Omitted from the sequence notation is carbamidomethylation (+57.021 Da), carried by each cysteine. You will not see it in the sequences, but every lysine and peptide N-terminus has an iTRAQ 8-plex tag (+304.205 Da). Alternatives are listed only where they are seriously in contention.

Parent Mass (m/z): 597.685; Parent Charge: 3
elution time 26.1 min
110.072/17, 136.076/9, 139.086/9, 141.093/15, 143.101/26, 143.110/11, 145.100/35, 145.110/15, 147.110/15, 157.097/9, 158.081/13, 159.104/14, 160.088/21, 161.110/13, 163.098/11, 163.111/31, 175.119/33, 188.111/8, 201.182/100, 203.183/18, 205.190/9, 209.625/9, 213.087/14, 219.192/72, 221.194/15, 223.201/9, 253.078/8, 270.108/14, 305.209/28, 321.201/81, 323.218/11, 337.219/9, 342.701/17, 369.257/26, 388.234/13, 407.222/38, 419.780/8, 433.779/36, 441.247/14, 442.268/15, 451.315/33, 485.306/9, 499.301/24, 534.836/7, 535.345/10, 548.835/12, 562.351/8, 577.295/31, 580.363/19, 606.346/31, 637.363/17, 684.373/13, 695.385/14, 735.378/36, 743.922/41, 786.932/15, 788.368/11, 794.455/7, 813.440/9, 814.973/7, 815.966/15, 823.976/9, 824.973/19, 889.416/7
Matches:
1. KEMVDEK | near certain
Mods: only the fixed ones; Calculated monoisotopic mass: 1790.0376 Da; Cleavages seen: 6 of 6; Organism: Penaeus vannamei; Measured neutral mass: 1790.033 Da; Stretches of unproven order: none
Peak assignments: [(305.209, "cleaved tag"), (369.257, "b1++"), (433.779, "b2++"), (451.315, "y1"), (499.301, "b3++"), (548.835, "b4++"), (562.351, "y2-H2O"), (580.363, "y2"), (606.346, "b5++"), (695.385, "y3"), (794.455, "y4")]

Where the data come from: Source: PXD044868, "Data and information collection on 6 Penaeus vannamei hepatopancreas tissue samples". Source organism: Penaeus vannamei. The sample: material: hepatopancreas; treatment: white spot syndrome virus infection; time: 12 h post infection. Digest: trypsin. Measured on Q Exactive HF.